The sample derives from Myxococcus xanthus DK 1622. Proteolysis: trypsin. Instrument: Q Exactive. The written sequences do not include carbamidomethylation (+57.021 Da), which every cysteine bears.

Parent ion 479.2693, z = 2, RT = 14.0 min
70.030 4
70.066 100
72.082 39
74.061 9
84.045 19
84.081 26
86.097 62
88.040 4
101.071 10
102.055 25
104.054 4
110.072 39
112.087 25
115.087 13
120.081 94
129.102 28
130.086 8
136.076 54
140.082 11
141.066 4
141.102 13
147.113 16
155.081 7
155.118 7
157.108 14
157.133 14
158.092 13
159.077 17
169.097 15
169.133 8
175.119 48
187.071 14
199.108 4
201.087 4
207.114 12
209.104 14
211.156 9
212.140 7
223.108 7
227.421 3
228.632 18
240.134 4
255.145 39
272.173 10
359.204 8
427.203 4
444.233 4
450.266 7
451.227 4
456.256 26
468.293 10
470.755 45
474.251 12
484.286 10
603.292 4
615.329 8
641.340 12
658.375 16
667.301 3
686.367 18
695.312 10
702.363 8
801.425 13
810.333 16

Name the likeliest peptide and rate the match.
RVVEMAPR
Reliability: 99%

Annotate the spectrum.
70.066 -> immonium P | 72.082 -> immonium V | 84.045 -> immonium E-H2O | 102.055 -> immonium E | 104.054 -> immonium M | 112.087 -> immonium R-NH3 | 157.108 -> y1-H2O | 158.092 -> y1-NH3 | 175.119 -> y1 | 255.145 -> y2-NH3 | 272.173 -> y2 | 470.755 -> p-NH3 2+ | 474.251 -> y4 | 484.286 -> b4 | 603.292 -> y5 | 615.329 -> b5 | 658.375 -> a6 | 686.367 -> b6 | 702.363 -> y6 | 801.425 -> y7
Probable co-eluting peptide: HAELSEEGGAPPSR [z=3] - 209.104 -> b2 | 359.204 -> y3 | 451.227 -> b4 | 456.256 -> y4 | 641.340 -> y7 | 667.301 -> b6